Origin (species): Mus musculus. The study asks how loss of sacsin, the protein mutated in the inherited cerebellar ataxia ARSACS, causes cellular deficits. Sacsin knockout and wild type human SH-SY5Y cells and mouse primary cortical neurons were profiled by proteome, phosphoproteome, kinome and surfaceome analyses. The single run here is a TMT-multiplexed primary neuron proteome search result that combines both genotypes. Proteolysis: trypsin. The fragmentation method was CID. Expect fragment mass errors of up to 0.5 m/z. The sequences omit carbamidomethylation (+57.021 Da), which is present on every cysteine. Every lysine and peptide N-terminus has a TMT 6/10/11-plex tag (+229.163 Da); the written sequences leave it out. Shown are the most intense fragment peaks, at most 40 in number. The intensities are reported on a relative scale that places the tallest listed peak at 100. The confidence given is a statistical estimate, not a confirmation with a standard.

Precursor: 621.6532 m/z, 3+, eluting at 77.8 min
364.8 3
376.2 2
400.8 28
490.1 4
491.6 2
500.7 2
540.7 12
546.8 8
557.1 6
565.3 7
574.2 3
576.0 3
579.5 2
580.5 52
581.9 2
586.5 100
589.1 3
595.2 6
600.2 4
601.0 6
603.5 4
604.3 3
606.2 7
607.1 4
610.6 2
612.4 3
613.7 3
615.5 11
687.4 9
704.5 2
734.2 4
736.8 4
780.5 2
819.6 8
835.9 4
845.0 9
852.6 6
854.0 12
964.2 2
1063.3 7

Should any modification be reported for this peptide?
The answer is no.

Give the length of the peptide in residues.
It contains 13 residues.

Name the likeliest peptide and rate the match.
RLWDVTEDEVSER, almost certain

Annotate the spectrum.
400.8 b(4)²⁺; 615.5 precursor-H2O³⁺; 687.4 b(9)²⁺; 845.0 b(12)²⁺; 1063.3 y(9); 565.3 b(7)²⁺; 736.8 b(10)²⁺; 490.1 y(4); 734.2 y(6); 964.2 y(8); 500.7 b(6)²⁺; 780.5 b(11)²⁺

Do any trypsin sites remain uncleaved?
n = 1; after R1.

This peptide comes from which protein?
Protein odr-4 homolog (Odr4, Q4PJX1), residues 123 to 135.

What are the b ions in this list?
b4, b6, b7, b9, b10, b11 and b12.

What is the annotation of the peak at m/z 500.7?
Peak m/z 500.7 -> b(6)²⁺: the first 6 residues (RLWDVT), charge 2+.